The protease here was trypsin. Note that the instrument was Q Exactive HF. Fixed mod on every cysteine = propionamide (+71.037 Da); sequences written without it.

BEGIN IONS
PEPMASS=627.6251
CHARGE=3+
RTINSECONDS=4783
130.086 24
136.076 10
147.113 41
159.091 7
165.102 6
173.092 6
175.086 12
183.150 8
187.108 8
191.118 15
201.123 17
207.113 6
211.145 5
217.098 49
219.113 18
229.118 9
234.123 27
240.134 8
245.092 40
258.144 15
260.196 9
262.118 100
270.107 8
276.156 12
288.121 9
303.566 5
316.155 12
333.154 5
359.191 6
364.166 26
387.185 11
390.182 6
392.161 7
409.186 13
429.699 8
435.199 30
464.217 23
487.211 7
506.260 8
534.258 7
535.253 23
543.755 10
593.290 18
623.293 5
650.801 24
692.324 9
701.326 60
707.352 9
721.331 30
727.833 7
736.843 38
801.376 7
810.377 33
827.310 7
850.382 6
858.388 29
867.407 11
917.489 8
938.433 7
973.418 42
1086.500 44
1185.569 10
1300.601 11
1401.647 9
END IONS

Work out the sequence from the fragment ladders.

The uncharged mass of the precursor at m/z 627.6251 (3+) is 1879.853 Da.

We read the y series from the C-terminus, starting from water plus a proton (19.018):
y1 147.113: +128.095 = K
y2 276.156: +129.043 = E
y4 464.217: +188.061 = a gap that fits G + M, or S + T (order open)
y5 535.253: +71.036 = A
y6 721.331: +186.078 = W
y7 858.388: +137.057 = H
y8 973.418: +115.030 = D
y9 1086.500: +113.082 = L/I
y10 1185.569: +99.069 = V
y11 1300.601: +115.032 = D
y12 1401.647: +101.046 = T
Subtract the last y ion from the whole peptide (MH+): 479.21 = an unassigned stretch

b fragments, read from the N-terminus, starting with one proton (1.007):
b2 262.118: +261.111 = a gap that fits F + N (order open)
b3 409.186: +147.068 = F

Given the precursor mass, the b ion at 409.186 and the y ion at 1401.647 break bonds that are 71.04 apart: A

Together the steps give <gap 261.111>FATDVLDHWA<gap 188.061>EK, with each open stretch written as its mass. I and L are not distinguished.

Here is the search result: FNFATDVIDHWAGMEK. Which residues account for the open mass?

Gap 261.111 -> FN (261.111)
Gap 188.061 -> GM (188.062)
Its calculated mass is 1879.856 Da, and the precursor gives 1879.853.

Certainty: almost certain, 99%
Annotation:
- 130.086: y1-NH3
- 147.113: y1
- 159.091: W immonium
- 173.092: int. AT
- 191.118: int. FA-CO
- 201.123: int. ID-CO
- 219.113: int. FA
- 229.118: int. ID
- 234.123: a2
- 245.092: b2-NH3
- 258.144: y2-H2O
- 262.118: b2
- 270.107: int. ATD-H2O
- 276.156: y2
- 288.121: int. ATD
- 333.154: int. NFA
- 387.185: int. ATDV
- 392.161: b3-NH3
- 409.186: b3
- 429.699: y7++
- 464.217: y4
- 487.211: y8++
- 535.253: y5
- 543.755: y9++
- 593.290: y10++
- 650.801: y11++
- 692.324: y12-H2O++
- 701.326: y12++
- 721.331: y6
- 727.833: y13-H2O++
- 736.843: y13++
- 801.376: y14-H2O++
- 810.377: y14++
- 858.388: y7
- 867.407: y15++
- 973.418: y8
- 1086.500: y9
- 1185.569: y10
- 1300.601: y11
- 1401.647: y12